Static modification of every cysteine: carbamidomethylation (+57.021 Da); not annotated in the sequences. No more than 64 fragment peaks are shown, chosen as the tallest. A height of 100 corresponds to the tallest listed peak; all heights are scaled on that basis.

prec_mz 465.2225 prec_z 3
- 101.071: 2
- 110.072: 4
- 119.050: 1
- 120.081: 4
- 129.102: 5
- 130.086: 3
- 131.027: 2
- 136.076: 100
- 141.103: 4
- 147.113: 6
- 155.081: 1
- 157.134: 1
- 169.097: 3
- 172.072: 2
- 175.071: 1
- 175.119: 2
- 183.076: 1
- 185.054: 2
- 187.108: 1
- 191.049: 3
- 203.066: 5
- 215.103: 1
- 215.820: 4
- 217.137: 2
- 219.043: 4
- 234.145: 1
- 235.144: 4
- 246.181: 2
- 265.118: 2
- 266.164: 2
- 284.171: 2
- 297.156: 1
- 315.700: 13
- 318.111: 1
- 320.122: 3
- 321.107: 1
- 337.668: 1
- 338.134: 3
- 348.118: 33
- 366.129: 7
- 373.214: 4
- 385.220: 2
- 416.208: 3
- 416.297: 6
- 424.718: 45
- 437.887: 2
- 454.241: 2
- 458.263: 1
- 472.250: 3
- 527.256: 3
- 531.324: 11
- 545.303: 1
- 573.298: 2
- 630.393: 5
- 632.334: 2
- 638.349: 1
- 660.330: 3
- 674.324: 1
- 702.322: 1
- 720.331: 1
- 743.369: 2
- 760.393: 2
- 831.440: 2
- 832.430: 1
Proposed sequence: RLDSM[Oxidation]TFNEHK (90%)
Modified residues: oxidation on M5
Theoretical neutral mass: 1392.6456 Da
Precursor error: +0.1 ppm
Cleavages seen: 6 of 10
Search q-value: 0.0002
Neutral mass: 1392.646 Da
Residues whose order the peaks leave open: R1-D3, M5-T6, N8-E9
Fragment assignments: imm(H) = 110.072; imm(F) = 120.081; y1-H2O+ = 129.102; y1-NH3+ = 130.086; y1+ = 147.113; y2+ = 284.171; y5++ = 337.668; b3+ = 385.220; b4-H2O+ = 454.241; b4+ = 472.250; y4+ = 527.256; y5+ = 674.324; b6-H2O+ = 702.322; b6+ = 720.331

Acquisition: Digestion was done with trypsin. Data were collected with HCD fragmentation on Q Exactive HF-X.